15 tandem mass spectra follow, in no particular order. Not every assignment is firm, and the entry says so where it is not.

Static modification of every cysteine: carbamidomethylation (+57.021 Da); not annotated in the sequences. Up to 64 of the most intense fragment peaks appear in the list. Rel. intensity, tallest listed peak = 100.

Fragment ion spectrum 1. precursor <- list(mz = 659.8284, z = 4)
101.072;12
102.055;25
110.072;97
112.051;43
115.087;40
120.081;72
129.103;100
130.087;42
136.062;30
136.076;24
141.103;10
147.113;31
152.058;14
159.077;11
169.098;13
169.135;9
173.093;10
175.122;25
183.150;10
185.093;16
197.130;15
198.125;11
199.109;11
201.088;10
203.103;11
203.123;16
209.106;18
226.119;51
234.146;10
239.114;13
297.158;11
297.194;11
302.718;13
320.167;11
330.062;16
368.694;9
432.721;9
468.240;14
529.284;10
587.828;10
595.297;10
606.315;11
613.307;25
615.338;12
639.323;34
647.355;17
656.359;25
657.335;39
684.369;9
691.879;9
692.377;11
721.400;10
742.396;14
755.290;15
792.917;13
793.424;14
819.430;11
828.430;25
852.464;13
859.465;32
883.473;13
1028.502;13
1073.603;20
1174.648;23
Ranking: unknown

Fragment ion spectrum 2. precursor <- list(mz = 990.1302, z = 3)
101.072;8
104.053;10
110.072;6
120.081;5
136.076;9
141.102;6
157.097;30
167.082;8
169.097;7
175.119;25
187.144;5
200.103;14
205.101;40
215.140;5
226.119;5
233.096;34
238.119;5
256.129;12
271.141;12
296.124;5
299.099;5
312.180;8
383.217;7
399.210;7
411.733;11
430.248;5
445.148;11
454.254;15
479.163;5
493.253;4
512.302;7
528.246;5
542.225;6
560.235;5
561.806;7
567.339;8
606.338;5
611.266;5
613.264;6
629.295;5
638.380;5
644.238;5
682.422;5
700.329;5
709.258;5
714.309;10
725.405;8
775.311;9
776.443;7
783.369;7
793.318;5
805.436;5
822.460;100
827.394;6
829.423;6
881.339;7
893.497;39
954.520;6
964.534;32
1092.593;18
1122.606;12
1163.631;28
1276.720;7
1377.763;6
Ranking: unassigned

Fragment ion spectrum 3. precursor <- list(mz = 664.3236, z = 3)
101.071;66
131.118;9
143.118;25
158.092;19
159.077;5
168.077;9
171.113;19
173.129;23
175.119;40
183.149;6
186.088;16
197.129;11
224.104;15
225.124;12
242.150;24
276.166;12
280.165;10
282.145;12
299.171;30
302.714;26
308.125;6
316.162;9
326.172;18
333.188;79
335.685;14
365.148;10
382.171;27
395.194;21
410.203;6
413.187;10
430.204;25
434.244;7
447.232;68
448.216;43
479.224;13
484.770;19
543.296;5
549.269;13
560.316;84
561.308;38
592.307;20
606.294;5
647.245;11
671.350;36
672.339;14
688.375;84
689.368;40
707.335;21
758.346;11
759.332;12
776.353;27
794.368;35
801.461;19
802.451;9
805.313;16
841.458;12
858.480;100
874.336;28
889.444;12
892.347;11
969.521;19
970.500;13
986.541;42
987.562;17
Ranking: {"TGPGS[Phospho]PLDSIQGLQLNGTR": 0.95}
Peaks accounted for: 101.071 -> imm(Q); 143.118 -> GL-CO internal; 158.092 -> y1-NH3; 159.077 -> b2; 171.113 -> GL internal; 175.119 -> y1; 186.088 -> QG internal; 242.150 -> IQ internal; 276.166 -> y2; 299.171 -> IQG internal; 316.162 -> y3-NH3; 326.172 -> PLD internal; 333.188 -> y3; 335.685 -> y6-H2O++; 382.171 -> b5-H3PO4; 430.204 -> y4-NH3; 447.232 -> y4; 479.224 -> b6-H3PO4; 484.770 -> y9-H2O++; 560.316 -> y5; 592.307 -> b7-H3PO4; 647.245 -> PGS[Phospho]PLD internal; 671.350 -> y6-NH3; 688.375 -> y6; 689.368 -> y6 M+1; 707.335 -> b8-H3PO4; 794.368 -> b9-H3PO4; 801.461 -> y7; 805.313 -> b8; 841.458 -> y8-NH3; 858.480 -> y8; 874.336 -> b9-H2O; 892.347 -> b9; 969.521 -> y9-NH3; 986.541 -> y9

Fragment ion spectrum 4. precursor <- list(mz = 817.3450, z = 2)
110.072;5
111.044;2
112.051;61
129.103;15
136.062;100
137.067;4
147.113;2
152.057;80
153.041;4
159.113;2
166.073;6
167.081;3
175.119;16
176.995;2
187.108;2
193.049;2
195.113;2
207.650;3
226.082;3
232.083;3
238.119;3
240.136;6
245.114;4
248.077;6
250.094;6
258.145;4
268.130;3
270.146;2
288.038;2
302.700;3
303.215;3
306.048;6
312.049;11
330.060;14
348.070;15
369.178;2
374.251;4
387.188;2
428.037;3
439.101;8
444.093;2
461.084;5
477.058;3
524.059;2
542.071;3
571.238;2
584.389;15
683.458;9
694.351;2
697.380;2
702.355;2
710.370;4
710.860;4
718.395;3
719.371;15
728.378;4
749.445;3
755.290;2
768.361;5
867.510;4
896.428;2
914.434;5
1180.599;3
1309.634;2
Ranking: unidentified

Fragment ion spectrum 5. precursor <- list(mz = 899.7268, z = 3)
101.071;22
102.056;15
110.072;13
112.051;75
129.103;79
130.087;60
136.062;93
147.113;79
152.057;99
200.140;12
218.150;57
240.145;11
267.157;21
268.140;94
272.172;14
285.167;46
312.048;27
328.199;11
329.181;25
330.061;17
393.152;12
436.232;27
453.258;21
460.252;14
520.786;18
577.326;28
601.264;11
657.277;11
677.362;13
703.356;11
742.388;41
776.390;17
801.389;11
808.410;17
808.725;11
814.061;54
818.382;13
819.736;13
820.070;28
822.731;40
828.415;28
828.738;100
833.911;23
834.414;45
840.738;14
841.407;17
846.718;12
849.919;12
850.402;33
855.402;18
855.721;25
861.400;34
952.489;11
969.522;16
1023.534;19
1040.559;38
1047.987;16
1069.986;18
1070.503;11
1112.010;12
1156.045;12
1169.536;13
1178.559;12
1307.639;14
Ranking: {"QRPAPTS[Phospho]DDS[Phospho]EAEIAARPNANQAK": 0.60, "QRPAPT[Phospho]SDDS[Phospho]EAEIAARPNANQAK": 0.35}
These differ only in where the modification sits.
Peaks accounted for for the first candidate: 101.071 -> a1; 102.056 -> imm(E); 129.103 -> y1-H2O; 130.087 -> y1-NH3; 147.113 -> y1; 200.140 -> y2-H2O; 218.150 -> y2; 267.157 -> b2-H2O; 268.140 -> b2-NH3; 285.167 -> b2; 328.199 -> y3-H2O; 329.181 -> y3-NH3; 436.232 -> b4-NH3; 453.258 -> b4; 460.252 -> y4; 520.786 -> y10++; 577.326 -> y11++; 677.362 -> y13++; 742.388 -> y7; 776.390 -> y15-H3PO4++; 833.911 -> y16-H3PO4++; 834.414 -> y16-H3PO4++ M+1; 952.489 -> y9-NH3; 969.522 -> y9; 1023.534 -> y10-NH3; 1040.559 -> y10

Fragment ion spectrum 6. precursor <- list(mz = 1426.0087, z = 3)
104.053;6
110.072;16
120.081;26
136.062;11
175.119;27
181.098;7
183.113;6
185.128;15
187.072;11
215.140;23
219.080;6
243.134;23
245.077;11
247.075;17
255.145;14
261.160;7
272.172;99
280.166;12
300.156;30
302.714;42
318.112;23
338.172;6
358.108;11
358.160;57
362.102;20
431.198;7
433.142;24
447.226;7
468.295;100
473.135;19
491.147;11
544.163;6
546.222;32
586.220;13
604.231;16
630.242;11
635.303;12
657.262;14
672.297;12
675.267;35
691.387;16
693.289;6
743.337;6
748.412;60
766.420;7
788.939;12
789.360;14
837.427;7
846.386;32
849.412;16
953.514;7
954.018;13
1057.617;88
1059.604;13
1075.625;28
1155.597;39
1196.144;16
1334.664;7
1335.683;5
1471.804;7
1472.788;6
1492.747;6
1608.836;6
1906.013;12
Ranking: not identified

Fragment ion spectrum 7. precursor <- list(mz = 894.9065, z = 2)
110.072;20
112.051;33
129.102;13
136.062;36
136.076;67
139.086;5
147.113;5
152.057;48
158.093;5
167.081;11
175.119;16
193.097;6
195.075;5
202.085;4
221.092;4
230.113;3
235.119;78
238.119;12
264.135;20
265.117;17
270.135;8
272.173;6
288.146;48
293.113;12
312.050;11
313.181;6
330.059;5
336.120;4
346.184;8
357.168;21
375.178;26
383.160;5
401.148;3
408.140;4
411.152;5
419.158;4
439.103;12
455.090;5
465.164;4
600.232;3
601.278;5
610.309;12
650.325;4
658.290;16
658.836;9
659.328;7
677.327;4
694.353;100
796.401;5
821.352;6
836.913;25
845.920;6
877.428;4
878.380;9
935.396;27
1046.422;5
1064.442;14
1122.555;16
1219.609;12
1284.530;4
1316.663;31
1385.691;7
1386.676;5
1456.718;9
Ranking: no confident match

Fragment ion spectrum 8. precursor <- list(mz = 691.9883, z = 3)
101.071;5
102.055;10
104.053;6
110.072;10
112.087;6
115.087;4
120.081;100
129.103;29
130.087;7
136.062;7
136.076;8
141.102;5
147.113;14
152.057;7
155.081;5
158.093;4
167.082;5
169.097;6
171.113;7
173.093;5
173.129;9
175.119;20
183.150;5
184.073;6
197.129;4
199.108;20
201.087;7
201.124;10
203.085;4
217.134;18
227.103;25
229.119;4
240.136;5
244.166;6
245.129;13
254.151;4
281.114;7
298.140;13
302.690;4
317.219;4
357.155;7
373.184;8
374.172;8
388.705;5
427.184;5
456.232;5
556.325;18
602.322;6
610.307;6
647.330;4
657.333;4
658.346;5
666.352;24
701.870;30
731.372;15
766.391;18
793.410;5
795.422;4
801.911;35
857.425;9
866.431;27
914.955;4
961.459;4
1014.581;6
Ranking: no peptide assigned

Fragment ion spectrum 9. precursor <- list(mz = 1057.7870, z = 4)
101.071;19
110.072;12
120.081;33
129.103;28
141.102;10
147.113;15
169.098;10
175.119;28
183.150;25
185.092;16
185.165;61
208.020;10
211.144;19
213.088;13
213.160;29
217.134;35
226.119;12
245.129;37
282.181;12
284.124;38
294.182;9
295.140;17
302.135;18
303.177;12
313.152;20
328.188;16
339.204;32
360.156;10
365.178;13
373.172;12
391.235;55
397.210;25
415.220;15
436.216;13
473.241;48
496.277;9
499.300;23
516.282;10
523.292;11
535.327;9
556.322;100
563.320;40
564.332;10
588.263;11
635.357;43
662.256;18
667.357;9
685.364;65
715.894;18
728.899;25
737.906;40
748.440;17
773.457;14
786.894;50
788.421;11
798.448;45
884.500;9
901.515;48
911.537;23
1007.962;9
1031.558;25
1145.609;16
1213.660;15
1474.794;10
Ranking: none found

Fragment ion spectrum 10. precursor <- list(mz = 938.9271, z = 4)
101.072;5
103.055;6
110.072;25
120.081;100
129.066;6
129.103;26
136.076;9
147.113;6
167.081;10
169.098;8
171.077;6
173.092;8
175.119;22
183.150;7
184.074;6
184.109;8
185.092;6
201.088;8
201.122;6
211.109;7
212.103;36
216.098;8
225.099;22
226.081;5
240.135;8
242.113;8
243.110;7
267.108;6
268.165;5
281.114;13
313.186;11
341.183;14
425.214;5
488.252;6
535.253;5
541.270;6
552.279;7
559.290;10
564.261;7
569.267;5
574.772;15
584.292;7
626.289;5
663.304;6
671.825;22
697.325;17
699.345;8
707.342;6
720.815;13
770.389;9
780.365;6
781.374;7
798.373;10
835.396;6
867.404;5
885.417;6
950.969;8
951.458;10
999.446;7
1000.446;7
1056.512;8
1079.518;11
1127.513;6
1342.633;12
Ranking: {"HSLSSGGATSNQN[Deamidated]TSLPNPSGVFAPPS[Phospho]PFHNGTNHR": 0.75, "HSLSSGGATSN[Deamidated]QNTSLPNPSGVFAPPS[Phospho]PFHNGTNHR": 0.10}
Peaks accounted for for the first candidate: 101.072 -> imm(Q); 110.072 -> imm(H); 120.081 -> imm(F); 129.066 -> GA internal; 167.081 -> PS-H2O internal; 169.098 -> AP internal; 173.092 -> AT internal; 175.119 -> y1; 184.109 -> PN-CO internal; 185.092 -> PS internal; 201.122 -> SL internal; 212.103 -> PN internal; 216.098 -> TN internal; 225.099 -> b2; 242.113 -> PSG internal; 243.110 -> NQ internal; 341.183 -> PSGV internal; 425.214 -> b4; 488.252 -> PSGVF internal; 541.270 -> a6; 552.279 -> PNPSGV internal; 559.290 -> PSGVFA internal; 564.261 -> b12++; 569.267 -> b6; 574.772 -> y10-H3PO4++; 584.292 -> y5; 626.289 -> b7; 663.304 -> b14-H2O++; 671.825 -> y12-H3PO4++; 697.325 -> b8; 707.342 -> y13-H3PO4++; 720.815 -> y12++; 770.389 -> a9; 780.365 -> b9-H2O; 798.373 -> b9; 835.396 -> y7; 867.404 -> b10-H2O; 885.417 -> b10; 950.969 -> y18-H3PO4++; 951.458 -> y18-H3PO4++ M+1; 999.446 -> b11; 1000.446 -> b11 M+1; 1056.512 -> y20-H3PO4++; 1079.518 -> y9; 1127.513 -> b12; 1342.633 -> y12-H3PO4

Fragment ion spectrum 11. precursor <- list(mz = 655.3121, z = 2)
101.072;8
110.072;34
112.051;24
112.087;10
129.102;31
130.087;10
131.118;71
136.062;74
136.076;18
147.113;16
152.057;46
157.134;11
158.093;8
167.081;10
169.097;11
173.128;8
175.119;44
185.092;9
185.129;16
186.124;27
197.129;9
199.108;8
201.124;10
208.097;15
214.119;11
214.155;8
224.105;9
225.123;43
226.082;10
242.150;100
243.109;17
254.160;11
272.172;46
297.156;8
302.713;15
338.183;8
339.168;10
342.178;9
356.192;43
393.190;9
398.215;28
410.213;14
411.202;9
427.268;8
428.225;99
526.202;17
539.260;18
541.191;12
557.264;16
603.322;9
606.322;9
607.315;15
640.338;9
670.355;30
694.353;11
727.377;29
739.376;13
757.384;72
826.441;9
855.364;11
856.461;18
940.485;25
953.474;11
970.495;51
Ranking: {"LQNVSLEPSS[Phospho]R": 0.55, "LQNVSLEPS[Phospho]SR": 0.45}
These differ only in where the modification sits.
Peaks accounted for for the first candidate: 101.072 -> imm(Q); 112.087 -> imm(R-NH3); 158.093 -> y1-NH3; 167.081 -> PS-H2O internal; 173.128 -> SL-CO internal; 175.119 -> y1; 185.092 -> PS internal; 186.124 -> NV-CO internal; 201.124 -> SL internal; 214.119 -> NV internal; 214.155 -> a2; 225.123 -> b2-NH3; 242.150 -> b2; 243.109 -> QN internal; 338.183 -> b3-H2O; 339.168 -> b3-NH3; 342.178 -> QNV internal; 356.192 -> b3; 428.225 -> y4-H3PO4; 526.202 -> y4; 557.264 -> y5-H3PO4; 606.322 -> precursor-H3PO4++; 670.355 -> y6-H3PO4; 757.384 -> y7-H3PO4; 855.364 -> y7; 856.461 -> y8-H3PO4; 970.495 -> y9-H3PO4

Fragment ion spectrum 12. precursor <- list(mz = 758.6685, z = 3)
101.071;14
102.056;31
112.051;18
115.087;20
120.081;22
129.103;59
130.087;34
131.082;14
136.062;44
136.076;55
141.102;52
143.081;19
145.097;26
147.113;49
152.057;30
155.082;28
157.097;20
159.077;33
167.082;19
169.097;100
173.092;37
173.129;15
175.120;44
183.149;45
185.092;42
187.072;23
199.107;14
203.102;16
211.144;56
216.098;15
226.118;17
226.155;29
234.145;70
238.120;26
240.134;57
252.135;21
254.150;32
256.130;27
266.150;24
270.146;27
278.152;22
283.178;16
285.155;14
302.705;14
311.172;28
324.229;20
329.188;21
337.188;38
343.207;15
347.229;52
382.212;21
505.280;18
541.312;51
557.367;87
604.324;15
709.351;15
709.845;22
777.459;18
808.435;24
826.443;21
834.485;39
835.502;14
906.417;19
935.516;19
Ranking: none found

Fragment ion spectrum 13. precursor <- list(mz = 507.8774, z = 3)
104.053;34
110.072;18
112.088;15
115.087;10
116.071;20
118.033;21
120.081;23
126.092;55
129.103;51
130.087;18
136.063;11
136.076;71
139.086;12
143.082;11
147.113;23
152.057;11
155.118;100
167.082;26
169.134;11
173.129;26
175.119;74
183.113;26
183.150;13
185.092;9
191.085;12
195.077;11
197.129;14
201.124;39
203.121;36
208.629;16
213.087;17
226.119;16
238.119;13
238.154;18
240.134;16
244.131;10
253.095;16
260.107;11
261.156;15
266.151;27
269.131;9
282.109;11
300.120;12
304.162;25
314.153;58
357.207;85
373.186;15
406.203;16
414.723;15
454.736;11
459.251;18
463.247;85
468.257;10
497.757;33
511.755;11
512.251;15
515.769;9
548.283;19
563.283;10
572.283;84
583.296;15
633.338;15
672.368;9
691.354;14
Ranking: {"S[Phospho]LMSPDIARS[Phospho]ER": 0.80, "SLMS[Phospho]PDIARS[Phospho]ER": 0.15}
These differ only in where the modification sits.
Peaks accounted for for the first candidate: 104.053 -> imm(M); 112.088 -> imm(R-NH3); 175.119 -> y1; 183.113 -> b2-H3PO4; 253.095 -> a2; 282.109 -> SPD-H2O internal; 300.120 -> SPD internal; 304.162 -> y2; 314.153 -> b3-H3PO4; 357.207 -> y6-H3PO4++; 373.186 -> y3-H3PO4; 406.203 -> y6++; 414.723 -> y7-H3PO4++; 463.247 -> y8-H3PO4++; 512.251 -> y8++; 572.283 -> y10-H3PO4++

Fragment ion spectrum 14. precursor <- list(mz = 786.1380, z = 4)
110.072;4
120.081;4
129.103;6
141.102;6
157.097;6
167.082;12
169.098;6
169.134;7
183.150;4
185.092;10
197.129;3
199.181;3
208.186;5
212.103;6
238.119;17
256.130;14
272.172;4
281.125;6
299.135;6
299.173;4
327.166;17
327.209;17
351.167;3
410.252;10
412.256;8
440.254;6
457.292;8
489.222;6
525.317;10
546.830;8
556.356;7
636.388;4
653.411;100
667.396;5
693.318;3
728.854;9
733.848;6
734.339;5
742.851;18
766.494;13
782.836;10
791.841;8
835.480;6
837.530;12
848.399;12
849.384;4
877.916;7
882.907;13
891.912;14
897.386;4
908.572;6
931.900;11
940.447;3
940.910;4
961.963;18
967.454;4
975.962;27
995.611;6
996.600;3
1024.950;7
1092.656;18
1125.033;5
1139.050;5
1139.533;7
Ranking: no peptide assigned

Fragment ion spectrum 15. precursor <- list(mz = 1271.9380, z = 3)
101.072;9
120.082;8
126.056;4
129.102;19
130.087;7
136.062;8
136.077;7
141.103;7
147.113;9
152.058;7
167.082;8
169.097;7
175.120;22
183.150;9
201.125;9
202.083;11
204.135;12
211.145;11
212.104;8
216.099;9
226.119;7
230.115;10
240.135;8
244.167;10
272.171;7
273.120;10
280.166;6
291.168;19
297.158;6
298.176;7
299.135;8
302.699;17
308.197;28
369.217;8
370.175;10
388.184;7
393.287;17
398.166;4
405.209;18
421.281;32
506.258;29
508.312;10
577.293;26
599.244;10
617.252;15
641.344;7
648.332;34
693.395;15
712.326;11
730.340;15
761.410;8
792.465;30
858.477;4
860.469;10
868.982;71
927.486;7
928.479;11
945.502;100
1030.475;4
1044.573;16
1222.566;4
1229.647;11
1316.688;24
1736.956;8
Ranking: not identified

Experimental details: Organism: Neurospora crassa. Instrument: Q Exactive.